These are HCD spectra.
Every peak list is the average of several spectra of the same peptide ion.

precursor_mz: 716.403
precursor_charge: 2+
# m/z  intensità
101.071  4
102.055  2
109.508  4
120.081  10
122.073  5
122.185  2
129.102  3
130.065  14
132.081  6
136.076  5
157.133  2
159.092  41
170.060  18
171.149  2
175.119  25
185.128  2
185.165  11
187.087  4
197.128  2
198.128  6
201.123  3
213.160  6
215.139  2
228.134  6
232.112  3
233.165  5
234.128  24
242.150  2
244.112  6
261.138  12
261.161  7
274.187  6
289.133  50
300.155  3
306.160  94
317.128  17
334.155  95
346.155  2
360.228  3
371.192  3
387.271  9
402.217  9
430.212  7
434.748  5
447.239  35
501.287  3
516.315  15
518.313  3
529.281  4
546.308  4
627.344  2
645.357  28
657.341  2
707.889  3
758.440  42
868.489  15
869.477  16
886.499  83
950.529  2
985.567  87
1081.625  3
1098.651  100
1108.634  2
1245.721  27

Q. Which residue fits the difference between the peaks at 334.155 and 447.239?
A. A gap of 113.084 fits leucine or isoleucine (L/I), residue mass 113.084.

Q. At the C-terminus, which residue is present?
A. Arginine, R.

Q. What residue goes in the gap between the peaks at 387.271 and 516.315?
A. The residue mass of glutamate (E) is 129.043, which matches the gap of 129.044.

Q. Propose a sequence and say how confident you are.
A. WFLVQIEELVR, 0.99

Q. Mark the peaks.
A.
- 175.119: y1
- 274.187: y2
- 387.271: y3
- 516.315: y4
- 645.357: y5
- 758.440: y6
- 886.499: y7
- 985.567: y8
- 1098.651: y9
- 1245.721: y10
- 334.155: b2
- 447.239: b3
- 546.308: b4
- 627.344: y5-H2O
- 868.489: y7-H2O
- 869.477: y7-NH3
- 434.748: y7-H2O²⁺
- 1081.625: y9-NH3
- 657.341: b5-NH3
- 306.160: a2
- 518.313: a4
- 707.889: p-NH3²⁺
- 185.165: internal-LV-CO
- 213.160: internal-LV
- 228.134: internal-VQ
- 233.165: internal-FL-CO
- 242.150: internal-QI
- 261.161: internal-FL
- 360.228: internal-FLV
- 371.192: internal-QIE
- 101.071: imm(Q)
- 102.055: imm(E)
- 120.081: imm(F)
- 159.092: imm(W)

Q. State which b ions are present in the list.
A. b2, b3 and b4.

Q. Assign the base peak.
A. The ion at m/z 1098.651 is y9, corresponding to the last 9 residues (LVQIEELVR), charge 1+.

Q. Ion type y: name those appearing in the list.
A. y1, y2, y3, y4, y5, y6, y7, y8, y9 and y10.